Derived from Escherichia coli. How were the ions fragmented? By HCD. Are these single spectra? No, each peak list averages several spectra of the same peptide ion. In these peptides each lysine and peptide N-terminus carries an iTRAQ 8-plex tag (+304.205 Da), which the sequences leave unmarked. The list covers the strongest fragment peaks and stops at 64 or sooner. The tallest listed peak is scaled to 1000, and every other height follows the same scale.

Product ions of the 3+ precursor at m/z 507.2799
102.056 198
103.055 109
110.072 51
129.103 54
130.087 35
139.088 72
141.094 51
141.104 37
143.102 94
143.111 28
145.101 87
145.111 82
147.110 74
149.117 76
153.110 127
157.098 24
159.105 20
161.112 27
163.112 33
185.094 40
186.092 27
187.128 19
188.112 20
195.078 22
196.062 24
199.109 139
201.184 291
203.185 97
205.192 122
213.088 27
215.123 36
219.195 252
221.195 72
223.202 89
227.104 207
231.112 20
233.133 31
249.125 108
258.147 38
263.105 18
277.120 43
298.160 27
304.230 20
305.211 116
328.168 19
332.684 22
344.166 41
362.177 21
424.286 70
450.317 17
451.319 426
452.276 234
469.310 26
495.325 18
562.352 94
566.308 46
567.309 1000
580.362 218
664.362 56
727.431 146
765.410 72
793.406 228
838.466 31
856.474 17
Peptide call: FDPEFEK, almost certain
Modified residues: only the fixed ones; Formula: C57[13C]14H106N14[15N]2O20; Theoretical neutral mass: 1518.8180 Da; Explained intensity: 54%; Protein: Catalase-peroxidase (katG, P13029); Protein positions: 382-388; Taxon: Escherichia coli
Fragment assignments:
ion	m/z
y1+	451.319
y2+	580.362
y3+	727.431
y4+	856.474
b2+	567.309
b3+	664.362
b4+	793.406
y2-H2O+	562.352
y4-H2O+	838.466
a1+	424.286
a4+	765.410
internal DP-CO	185.094
internal PE-CO	199.109
internal DP	213.088
internal PE	227.104
internal EF-CO	249.125
internal EF	277.120
immonium E	102.056
intact tag	305.211